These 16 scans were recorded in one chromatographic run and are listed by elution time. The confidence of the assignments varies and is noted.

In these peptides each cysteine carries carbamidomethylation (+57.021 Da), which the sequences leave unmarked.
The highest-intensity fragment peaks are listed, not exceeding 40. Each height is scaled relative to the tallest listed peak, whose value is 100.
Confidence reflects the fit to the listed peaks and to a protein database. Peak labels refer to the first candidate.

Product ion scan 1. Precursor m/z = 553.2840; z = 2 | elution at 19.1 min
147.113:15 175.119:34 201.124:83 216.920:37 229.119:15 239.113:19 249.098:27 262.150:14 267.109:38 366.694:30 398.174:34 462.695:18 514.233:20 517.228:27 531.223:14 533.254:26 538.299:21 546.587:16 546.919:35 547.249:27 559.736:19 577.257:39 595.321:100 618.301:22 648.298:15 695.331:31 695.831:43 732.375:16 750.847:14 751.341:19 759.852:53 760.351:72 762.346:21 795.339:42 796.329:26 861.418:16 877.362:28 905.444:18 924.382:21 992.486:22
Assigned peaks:
175.119	y1 +R
618.301	y5
905.444	y8 +SSI
992.486	y9 +S
201.124	b2 +IS
Putative IDs: {"ISSSINSQNR": 0.90}
Molecular formula: C43H76N16O18
Backbone bonds with an ion: 4 of 9
Protein match: Alpha-mannosidase (MAN2A1, F1N7T2)
Protein positions: 883-892

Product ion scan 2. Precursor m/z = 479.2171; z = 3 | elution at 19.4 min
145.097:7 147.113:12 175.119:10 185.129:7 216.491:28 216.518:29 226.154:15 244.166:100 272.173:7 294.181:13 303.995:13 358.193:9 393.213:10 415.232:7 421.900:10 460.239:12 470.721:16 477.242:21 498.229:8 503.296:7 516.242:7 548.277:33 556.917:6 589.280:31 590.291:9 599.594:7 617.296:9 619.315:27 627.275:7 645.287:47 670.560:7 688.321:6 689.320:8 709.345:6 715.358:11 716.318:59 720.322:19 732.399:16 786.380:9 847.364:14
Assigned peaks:
147.113	y1 +K
244.166	y2 +P
460.239	y4 +TD
589.280	y5 +E
720.322	y6 +M
516.242	b4
645.287	b5 +E
716.318	b6 +A
847.364	b7 +M
226.154	y2-H2O
498.229	b4-H2O
627.275	b5-H2O
688.321	a6
Putative IDs: {"ERTEEAMETDPK": 0.99}
Molecular formula: C57H94N16O25S
Backbone bonds with an ion: 7 of 11
Protein match: Chromodomain-helicase-DNA-binding protein 4 (CHD4, F1N3F6)
Protein positions: 1653-1664

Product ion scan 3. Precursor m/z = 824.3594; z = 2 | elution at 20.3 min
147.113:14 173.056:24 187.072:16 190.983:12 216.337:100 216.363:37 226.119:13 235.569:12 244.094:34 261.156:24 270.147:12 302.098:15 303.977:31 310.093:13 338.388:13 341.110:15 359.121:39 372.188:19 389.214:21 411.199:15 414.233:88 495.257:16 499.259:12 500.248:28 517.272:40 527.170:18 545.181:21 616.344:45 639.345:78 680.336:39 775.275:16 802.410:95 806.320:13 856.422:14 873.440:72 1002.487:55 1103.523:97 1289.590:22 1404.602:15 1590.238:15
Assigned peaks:
147.113	y1 +K
261.156	y2 +N
389.214	y3 +Q
517.272	y4 +Q
616.344	y5 +V
802.410	y7 +GE
873.440	y8 +A
1002.487	y9 +E
1103.523	y10 +T
1289.590	y12 +GE
173.056	b2 +DG
244.094	b3 +A
359.121	b4 +D
545.181	b6 +GE
775.275	b8 +TE
372.188	y3-NH3
499.259	y4-H2O
500.248	y4-NH3
856.422	y8-NH3
341.110	b4-H2O
527.170	b6-H2O
187.072	int AD
302.098	int DGE
Putative IDs: {"DGADGETEAGEVQQNK": 0.99}
Molecular formula: C64H102N20O31
Backbone bonds with an ion: 12 of 15
Protein match: Zinc finger CCHC domain-containing protein 8 (ZCCHC8, F1MM78)
Protein positions: 339-354

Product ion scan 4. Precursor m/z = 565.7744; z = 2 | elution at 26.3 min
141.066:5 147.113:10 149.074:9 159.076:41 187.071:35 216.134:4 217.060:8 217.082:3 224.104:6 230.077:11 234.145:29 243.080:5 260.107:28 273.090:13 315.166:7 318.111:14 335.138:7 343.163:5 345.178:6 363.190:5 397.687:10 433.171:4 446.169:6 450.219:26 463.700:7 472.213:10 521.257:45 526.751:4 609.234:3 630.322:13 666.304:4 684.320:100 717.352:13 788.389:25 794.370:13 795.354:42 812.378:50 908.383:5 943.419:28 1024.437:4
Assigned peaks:
630.322	y6
717.352	y7 +S
788.389	y8 +A
230.077	b3 +DGG
343.163	b4 +I
315.166	a4
Putative IDs: {"DGGIASPATEGR": 0.90}
Molecular formula: C45H75N15O19
Backbone bonds with an ion: 4 of 11
Protein match: CLIP-associating protein 1 (CLASP1, G3N2Y5)
Protein positions: 1240-1251
Apparently also in the isolation window: DAMQYASESK (2+), giving y1 147.113, b2 187.071, y2 234.145, b3 318.111, y3 363.190, b4 446.169, y4 450.219, y5 521.257, b5 609.234, y6 684.320, y7 812.378, y8 943.419

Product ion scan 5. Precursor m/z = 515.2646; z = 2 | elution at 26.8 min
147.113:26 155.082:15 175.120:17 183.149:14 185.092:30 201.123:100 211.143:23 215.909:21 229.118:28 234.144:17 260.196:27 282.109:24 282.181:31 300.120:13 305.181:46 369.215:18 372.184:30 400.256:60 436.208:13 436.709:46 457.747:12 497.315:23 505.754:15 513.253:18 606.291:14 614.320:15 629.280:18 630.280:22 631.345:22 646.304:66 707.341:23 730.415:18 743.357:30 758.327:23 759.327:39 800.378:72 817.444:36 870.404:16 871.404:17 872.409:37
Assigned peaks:
147.113	y1 +K
260.196	y2 +L
201.123	b2 +SL
Putative IDs: {"SLGANPDDLK": 0.90}
Molecular formula: C43H72N12O17
Backbone bonds with an ion: 3 of 9
Protein match: Kinesin-like protein KIF16B (KIF16B, A0AAA9S4B2)
Protein positions: 1813-1822

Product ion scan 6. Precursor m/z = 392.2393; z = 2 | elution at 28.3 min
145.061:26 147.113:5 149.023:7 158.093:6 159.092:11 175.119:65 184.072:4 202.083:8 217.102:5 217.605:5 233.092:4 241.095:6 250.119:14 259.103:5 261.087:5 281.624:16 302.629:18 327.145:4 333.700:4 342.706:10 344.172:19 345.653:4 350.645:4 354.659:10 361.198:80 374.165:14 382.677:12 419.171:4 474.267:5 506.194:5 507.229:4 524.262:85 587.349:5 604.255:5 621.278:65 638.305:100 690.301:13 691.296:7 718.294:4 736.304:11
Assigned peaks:
175.119	y1 +R
474.267	y4 +TPT
587.349	y5 +L
342.706	y6++ +P
158.093	y1-NH3
333.700	y6-H2O++
Putative IDs: {"VPLTPTR": 0.90}
Molecular formula: C35H62N10O10
Backbone bonds with an ion: 4 of 6
Protein match: Tensin 3 (TNS3, A0A3Q1MGZ2)
Protein positions: 860-866

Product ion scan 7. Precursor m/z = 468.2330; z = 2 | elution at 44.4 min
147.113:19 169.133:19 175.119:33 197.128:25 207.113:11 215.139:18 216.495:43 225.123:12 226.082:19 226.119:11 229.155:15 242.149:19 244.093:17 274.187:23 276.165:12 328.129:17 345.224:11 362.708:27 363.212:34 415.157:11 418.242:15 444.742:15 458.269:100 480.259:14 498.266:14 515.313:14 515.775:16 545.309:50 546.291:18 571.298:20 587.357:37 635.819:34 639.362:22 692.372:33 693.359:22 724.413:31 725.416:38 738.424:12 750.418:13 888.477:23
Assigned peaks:
175.119	y1 +R
345.224	y3 +VA
545.309	y5 +EA
692.372	y6 +F
244.093	b2 +EN
226.082	b2-H2O
Putative IDs: {"ENFEAVAR": 0.98}
Molecular formula: C40H62N12O14
Backbone bonds with an ion: 4 of 7
Protein match: Kelch like family member 30 (KLHL30, A0A3Q1MKA4)
Protein positions: 160-167

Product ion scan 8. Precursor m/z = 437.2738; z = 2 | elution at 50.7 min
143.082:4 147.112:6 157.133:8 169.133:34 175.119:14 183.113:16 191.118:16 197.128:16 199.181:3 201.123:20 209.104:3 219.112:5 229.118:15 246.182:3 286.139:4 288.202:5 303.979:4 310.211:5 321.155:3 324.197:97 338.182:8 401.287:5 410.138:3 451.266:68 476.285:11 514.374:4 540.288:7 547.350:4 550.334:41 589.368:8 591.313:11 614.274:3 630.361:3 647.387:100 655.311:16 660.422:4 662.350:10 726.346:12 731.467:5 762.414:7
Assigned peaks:
147.112	y1 +K
547.350	y5
660.422	y6 +L
731.467	y7 +A
143.082	b2 +AA
Putative IDs: {"AAALSVLTK": 0.90}
Molecular formula: C39H72N10O12
Backbone bonds with an ion: 4 of 8
Protein match: Cyclin-D1-binding protein 1 (CCNDBP1, Q2KIZ9)
Protein positions: 170-178

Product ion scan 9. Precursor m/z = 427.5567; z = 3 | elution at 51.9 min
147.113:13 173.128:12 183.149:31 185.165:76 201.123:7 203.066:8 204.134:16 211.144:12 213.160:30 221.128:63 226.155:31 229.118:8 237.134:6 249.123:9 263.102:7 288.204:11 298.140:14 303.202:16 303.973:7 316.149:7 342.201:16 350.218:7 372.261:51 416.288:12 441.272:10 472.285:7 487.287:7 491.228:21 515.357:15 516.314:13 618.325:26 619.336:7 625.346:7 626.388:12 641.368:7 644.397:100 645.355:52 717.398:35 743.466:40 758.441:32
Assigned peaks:
147.113	y1 +K
372.261	y3 +PK
487.287	y4 +D
618.325	y5 +M
717.398	y6 +V
249.123	b2 +TF
221.128	a2
298.140	int DSI-H2O
316.149	int DSI
Putative IDs: {"TFDSIVMDPKK": 0.99}
Molecular formula: C57H93N13O18S
Backbone bonds with an ion: 6 of 10
Protein match: Protein disulfide-isomerase A4 (PDIA4, Q29RV1)
Protein positions: 532-542

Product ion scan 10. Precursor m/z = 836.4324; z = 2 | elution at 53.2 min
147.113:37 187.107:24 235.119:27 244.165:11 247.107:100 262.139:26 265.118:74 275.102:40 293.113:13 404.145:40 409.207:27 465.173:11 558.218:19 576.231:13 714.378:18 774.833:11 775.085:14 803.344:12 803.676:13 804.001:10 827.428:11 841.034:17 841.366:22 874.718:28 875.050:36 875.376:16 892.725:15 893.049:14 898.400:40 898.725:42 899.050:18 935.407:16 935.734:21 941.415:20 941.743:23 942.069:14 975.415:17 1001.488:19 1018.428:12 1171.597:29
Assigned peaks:
147.113	y1 +K
714.378	y7
1001.488	y10 +SEA
1171.597	y12 +GL
827.428	precursor-H2O++
Putative IDs: {"QSVSVGLSEAPNGDIAK": 0.90}
Molecular formula: C70H118N20O27
Backbone bonds with an ion: 4 of 16

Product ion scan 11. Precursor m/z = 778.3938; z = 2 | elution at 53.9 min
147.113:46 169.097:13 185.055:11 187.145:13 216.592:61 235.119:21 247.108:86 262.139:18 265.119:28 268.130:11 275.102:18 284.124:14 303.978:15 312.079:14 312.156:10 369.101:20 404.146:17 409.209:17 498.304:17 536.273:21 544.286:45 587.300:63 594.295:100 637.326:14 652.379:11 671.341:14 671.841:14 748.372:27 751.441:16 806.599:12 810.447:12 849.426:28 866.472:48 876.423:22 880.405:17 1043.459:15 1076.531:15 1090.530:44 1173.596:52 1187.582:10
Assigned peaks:
147.113	y1 +K
876.423	y9
1076.531	y11 +SL
1173.596	y12 +P
587.300	y12++
671.341	y14++ +PA
312.156	b3 +VDP
284.124	int DPA
671.841	y14++ isotope
Putative IDs: {"VDPAPSLGSMTAGPQK": 0.90}
Molecular formula: C66H110N18O23S
Backbone bonds with an ion: 6 of 15
Protein match: Biorientation of chromosomes in cell division 1 like 1 (BOD1L1, A0AAA9T5M5)
Protein positions: 1276-1291

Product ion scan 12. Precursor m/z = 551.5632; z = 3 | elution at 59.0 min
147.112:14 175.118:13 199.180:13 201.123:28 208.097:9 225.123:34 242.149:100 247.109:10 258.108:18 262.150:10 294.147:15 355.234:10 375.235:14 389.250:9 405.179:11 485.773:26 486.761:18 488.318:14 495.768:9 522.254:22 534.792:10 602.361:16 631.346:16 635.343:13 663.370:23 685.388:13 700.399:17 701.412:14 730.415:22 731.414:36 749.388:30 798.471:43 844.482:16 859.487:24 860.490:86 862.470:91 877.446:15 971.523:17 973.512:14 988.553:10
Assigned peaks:
175.118	y1 +R
Putative IDs: {"MMGSEFDFEEM[Oxidation]KR": 0.40, "MM[Oxidation]GSEFDFEEMKR": 0.10, "M[Oxidation]MGSEFDFEEMKR": 0.10}
Apparently also in the isolation window: AGELENIISR (2+), giving b3 258.108, y2 262.150, y3 375.235, y4 488.318, y5 602.361

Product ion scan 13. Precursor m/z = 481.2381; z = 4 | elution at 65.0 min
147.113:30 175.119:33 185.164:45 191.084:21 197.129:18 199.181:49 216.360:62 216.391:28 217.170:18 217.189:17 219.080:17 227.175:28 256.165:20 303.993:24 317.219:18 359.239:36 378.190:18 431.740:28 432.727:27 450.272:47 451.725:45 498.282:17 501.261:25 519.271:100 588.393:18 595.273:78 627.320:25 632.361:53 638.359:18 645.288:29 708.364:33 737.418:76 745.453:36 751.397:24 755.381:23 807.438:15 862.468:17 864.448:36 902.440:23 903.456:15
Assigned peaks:
175.119	y1 +R
498.282	y4 +HVS
627.320	y5 +E
755.381	y6 +Q
378.190	y6++
902.440	y7 +F
451.725	y7++
501.261	y8++ +V
595.273	b5
Putative IDs: {"WHVDGPASAVFQEHVSR": 0.90}
Molecular formula: C86H124N26O25
Backbone bonds with an ion: 7 of 16
Protein match: Lanosterol synthase (LSS, P84466)
Protein positions: 348-364

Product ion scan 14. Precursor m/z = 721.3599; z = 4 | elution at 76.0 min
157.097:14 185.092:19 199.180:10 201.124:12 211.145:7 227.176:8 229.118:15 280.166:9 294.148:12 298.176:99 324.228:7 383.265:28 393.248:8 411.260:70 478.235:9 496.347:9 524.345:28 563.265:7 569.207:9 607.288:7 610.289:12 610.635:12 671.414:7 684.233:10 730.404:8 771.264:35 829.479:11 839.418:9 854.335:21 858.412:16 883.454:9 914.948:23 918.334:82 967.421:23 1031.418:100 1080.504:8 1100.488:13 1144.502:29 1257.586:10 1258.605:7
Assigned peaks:
294.148	y2 +M[Oxidation]K
914.948	y15++
858.412	b8
478.235	b9++ +P
Putative IDs: {"NSASHVVYPVPGNLEEEEWVRPVM[Oxidation]K": 0.60}
Apparently also in the isolation window: SPLIIFSDCDM[Oxidation]K (2+), giving b2 185.092, b3 298.176, b4 411.260, b5 524.345, y4 569.207, b6 671.414, y5 684.233, y6 771.264, y7 918.334, y8 1031.418, y9 1144.502, y10 1257.586

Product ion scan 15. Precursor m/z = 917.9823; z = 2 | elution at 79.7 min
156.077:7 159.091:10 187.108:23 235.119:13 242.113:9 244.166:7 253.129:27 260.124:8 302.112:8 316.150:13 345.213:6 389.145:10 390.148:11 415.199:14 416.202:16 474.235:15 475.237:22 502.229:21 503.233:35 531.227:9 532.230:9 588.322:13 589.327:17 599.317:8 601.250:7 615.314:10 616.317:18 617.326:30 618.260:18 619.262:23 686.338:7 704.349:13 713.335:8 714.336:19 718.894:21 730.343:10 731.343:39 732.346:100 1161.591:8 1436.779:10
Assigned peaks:
244.166	y2 +PK
1436.779	y13
718.894	y13++
Putative IDs: {"APETPPSPLESQPFLPK": 0.60}

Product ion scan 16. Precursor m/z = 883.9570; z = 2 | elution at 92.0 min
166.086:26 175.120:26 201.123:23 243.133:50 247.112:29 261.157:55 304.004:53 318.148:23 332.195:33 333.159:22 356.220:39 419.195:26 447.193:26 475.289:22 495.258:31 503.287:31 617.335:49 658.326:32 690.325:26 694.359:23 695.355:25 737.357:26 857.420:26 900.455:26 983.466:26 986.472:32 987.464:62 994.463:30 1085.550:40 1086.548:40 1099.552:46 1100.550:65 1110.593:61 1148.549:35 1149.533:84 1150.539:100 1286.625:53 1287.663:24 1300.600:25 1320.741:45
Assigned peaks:
617.335	y5
900.455	y8 +PAD
1110.593	y10 +PL
1320.741	y12 +PI
247.112	b2 +VM[Oxidation]
318.148	b3 +A
447.193	b4 +E
419.195	a4
Putative IDs: {"VM[Oxidation]AEPIPLPADPMELK": 0.90}
Molecular formula: C79H131N17O24S2
Backbone bonds with an ion: 6 of 15
Protein match: SURF1-like protein (SURF1, A0AAA9TQL6)
Protein positions: 105-120

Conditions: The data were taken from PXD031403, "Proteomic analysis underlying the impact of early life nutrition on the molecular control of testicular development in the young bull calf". The biological source of the sample is Bos taurus. Recorded for this sample: material: testes parenchyma. Cleavage enzyme: trypsin. How were the spectra acquired? On Q Exactive, using HCD.